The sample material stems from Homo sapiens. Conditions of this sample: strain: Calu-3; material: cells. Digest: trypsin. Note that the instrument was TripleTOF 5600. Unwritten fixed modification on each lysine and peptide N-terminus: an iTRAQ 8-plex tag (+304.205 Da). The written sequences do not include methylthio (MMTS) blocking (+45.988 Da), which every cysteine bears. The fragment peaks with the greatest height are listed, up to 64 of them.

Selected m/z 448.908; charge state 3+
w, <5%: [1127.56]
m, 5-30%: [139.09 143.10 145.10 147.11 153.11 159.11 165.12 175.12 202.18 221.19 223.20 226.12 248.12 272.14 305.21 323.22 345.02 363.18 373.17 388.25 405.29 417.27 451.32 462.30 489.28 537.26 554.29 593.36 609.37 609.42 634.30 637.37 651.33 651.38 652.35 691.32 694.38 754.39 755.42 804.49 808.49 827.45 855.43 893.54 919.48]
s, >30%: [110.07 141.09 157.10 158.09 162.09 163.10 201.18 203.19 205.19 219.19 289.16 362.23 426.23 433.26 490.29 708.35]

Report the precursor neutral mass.
Taking the proton mass 1.00728 off the m/z and then multiplying by 3 gives 1343.702 Da.

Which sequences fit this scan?
GAGFGPQHNR [confident, 99%]

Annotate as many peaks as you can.
490.29 → b3
362.23 → b1
110.07 → immonium H
426.23 → y3
289.16 → y2
708.35 → y6
175.12 → y1
537.26 → y4-NH3
554.29 → y4
272.14 → y2-NH3
651.33 → y5
694.38 → b5
462.30 → a3
637.37 → b4
609.37 → a4
363.18 → PQH internal
634.30 → y5-NH3
691.32 → y6-NH3
855.43 → y7
919.48 → b7